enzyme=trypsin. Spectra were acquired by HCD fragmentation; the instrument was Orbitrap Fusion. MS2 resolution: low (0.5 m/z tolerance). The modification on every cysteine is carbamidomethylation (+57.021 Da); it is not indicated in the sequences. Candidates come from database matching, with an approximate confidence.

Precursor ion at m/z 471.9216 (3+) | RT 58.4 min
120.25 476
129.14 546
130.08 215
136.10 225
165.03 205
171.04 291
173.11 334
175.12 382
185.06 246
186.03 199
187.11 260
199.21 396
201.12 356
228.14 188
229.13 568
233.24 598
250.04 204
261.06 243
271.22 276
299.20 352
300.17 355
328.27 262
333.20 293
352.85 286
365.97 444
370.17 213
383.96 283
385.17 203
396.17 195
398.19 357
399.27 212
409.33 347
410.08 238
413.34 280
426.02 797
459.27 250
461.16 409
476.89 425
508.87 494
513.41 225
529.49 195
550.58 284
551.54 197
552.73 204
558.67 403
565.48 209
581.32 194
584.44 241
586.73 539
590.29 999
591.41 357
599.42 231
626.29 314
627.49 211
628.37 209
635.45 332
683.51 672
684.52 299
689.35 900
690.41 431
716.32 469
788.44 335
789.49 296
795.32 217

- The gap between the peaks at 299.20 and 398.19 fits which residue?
  The step is 98.99; valine (V) has residue mass 99.07 and matches it.

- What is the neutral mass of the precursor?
  M = (m/z − 1.00728) × 3 = 1412.743 Da.

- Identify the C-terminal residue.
  R (arginine).

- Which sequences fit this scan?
  AGGLVPMVVEQSAR
Confidence: 0.99
Other contenders: none close

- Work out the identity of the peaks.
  {"b2": 129.14, "y1": 175.12, "y2-H2O": 228.14, "a4": 271.22, "b4": 299.20, "y3": 333.20, "b5": 398.19, "y4": 461.16, "y9++": 508.87, "y10++": 558.67, "y5": 590.29, "y5 isotope": 591.41, "b7": 626.29, "y6": 689.35, "y6 isotope": 690.41, "y7": 788.44}

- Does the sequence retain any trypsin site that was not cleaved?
  It has none.

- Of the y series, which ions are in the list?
  y1, y3, y4, y5, y6, y7, y9 and y10.